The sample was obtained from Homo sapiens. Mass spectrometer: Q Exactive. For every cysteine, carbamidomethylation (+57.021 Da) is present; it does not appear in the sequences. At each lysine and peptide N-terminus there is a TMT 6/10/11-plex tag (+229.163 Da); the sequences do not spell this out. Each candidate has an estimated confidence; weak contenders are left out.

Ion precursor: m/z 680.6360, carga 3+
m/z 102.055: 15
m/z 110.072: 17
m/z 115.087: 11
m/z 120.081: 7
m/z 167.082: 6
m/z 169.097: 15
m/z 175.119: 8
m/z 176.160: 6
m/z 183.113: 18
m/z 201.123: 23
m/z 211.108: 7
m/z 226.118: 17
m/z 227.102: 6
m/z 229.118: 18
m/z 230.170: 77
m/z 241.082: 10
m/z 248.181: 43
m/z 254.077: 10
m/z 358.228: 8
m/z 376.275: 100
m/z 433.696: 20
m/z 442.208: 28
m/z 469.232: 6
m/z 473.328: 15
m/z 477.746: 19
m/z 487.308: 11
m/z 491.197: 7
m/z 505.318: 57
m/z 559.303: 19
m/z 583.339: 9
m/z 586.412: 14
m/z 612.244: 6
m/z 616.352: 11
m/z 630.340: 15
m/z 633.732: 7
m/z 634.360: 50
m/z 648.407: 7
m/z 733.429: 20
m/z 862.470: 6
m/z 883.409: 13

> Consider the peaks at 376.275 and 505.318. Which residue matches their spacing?
The spacing of 129.043 matches glutamate (E), whose residue mass is 129.043.

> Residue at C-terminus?
K, that is, lysine.

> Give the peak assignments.
- y1, 376.275
- tag ion, 230.170
- y2, 505.318
- y3, 634.360
- y4, 733.429
- b3, 559.303
- immonium E, 102.055
- b4, 630.340
- y3-H2O, 616.352
- y2-H2O, 487.308
- b1, 358.228
- y5, 862.470

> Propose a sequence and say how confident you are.
QSNAS[Phospho]S[Phospho]DVEVEEK
Estimated confidence: very high

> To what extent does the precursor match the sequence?
Expected m/z 680.6374; deviation -2.0 ppm.

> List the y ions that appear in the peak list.
y1, y2, y3, y4 and y5.

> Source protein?
PC4 and SFRS1-interacting protein (PSIP1, O75475), residues 101 to 113.

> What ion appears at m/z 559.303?
At m/z 559.303 the ion is b3, which denotes the first 3 residues (QSN), charge 1+.